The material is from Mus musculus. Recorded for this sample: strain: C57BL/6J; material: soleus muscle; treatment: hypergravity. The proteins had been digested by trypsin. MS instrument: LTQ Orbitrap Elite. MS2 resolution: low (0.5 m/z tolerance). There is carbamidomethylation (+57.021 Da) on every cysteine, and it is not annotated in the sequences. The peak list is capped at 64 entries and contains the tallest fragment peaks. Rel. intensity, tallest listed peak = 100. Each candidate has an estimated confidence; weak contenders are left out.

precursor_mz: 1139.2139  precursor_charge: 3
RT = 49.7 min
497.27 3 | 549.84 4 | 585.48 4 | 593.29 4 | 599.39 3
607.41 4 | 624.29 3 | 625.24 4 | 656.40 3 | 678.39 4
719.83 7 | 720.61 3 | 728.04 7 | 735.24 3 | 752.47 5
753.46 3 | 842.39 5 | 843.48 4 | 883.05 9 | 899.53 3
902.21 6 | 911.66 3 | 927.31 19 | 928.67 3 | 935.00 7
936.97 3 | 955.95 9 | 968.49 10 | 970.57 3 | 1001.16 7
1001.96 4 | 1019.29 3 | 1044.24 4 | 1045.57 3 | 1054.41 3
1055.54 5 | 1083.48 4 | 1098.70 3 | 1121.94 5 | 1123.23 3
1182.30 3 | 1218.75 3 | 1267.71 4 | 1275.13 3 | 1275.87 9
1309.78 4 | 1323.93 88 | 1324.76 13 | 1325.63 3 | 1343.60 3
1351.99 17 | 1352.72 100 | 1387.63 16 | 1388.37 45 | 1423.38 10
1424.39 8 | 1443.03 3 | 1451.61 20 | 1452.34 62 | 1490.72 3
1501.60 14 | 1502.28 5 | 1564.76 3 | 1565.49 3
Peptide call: GNDGAVGAAGPP[Oxidation]GP[Oxidation]TGPTGPP[Oxidation]GFP[Oxidation]GAVGAKGEAGPQGAR
Match confidence: 40%
Lower-ranked matches: GNDGAVGAAGPP[Oxidation]GPTGPTGP[Oxidation]P[Oxidation]GFP[Oxidation]GAVGAKGEAGPQGAR - 15%; GNDGAVGAAGPP[Oxidation]GPTGP[Oxidation]TGPP[Oxidation]GFP[Oxidation]GAVGAKGEAGPQGAR - 5%; GNDGAVGAAGP[Oxidation]P[Oxidation]GPTGPTGPP[Oxidation]GFP[Oxidation]GAVGAKGEAGPQGAR - 5%; something unlisted - 35%
The doubt is over which residue is modified.
Interpreted peaks, assuming the first: {"y6": 585.48, "y7": 656.40, "y9": 842.39, "y10": 970.57, "y12": 1098.70, "y20++": 927.31, "y21++": 955.95, "y27++": 1218.75, "y28++": 1275.13, "y29++": 1323.93, "y29+++": 883.05, "y30++": 1351.99, "y32++": 1423.38, "y33++": 1451.61, "y33+++": 968.49, "y34++": 1501.60, "y36++": 1565.49, "b6-NH3": 497.27, "b8-H2O": 624.29, "b8-NH3": 625.24, "b17-H2O or y31++": 1387.63}